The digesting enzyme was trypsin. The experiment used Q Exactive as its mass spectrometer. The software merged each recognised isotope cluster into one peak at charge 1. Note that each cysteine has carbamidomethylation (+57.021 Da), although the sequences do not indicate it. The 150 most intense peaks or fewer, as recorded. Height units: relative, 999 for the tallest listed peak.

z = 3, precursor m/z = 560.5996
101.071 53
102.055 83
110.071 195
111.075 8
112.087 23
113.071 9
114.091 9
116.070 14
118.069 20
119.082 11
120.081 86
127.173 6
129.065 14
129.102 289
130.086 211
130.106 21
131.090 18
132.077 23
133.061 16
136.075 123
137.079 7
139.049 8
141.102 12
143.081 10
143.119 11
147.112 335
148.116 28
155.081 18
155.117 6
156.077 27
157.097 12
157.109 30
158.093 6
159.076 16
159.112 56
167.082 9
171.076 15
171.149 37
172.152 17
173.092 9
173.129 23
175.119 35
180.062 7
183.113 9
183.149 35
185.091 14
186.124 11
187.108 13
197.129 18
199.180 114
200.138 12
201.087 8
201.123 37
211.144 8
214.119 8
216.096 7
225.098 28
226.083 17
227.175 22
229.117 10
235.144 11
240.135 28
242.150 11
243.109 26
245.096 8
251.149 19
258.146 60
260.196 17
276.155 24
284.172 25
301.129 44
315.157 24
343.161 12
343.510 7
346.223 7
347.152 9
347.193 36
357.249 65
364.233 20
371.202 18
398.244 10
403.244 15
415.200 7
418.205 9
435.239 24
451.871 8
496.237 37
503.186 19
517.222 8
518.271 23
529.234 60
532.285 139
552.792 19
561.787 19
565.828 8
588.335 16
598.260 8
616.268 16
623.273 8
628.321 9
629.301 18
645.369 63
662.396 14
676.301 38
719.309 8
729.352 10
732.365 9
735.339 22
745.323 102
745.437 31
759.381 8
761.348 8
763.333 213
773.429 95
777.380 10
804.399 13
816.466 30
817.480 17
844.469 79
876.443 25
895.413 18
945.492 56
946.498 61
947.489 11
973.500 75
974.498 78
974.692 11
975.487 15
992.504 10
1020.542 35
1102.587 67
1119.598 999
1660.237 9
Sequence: ILHYSDM[Oxidation]GTQFSHK, 0.99
Calculated monoisotopic mass: 1678.7773 Da
Bond coverage: 8 of 13
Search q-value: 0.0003
Assignments:
* 101.071 = immonium Q
* 110.071 = immonium H
* 111.075 = immonium H isotope
* 120.081 = immonium F
* 129.102 = y(1)-H2O+
* 130.086 = y(1)-NH3+
* 130.106 = y(1)-H2O+ isotope
* 131.090 = y(1)-NH3+ isotope
* 136.075 = immonium Y
* 137.079 = immonium Y isotope
* 147.112 = y(1)+
* 148.116 = y(1)+ isotope
* 199.180 = a(2)+
* 227.175 = b(2)+
* 284.172 = y(2)+
* 315.157 = y(5)-NH3++
* 346.223 = b(3)-H2O+
* 364.233 = b(3)+
* 371.202 = y(3)+
* 503.186 = int HYSD
* 518.271 = y(4)+
* 628.321 = y(5)-H2O+
* 629.301 = y(5)-NH3+
* 729.352 = b(6)+
* 804.399 = y(7)+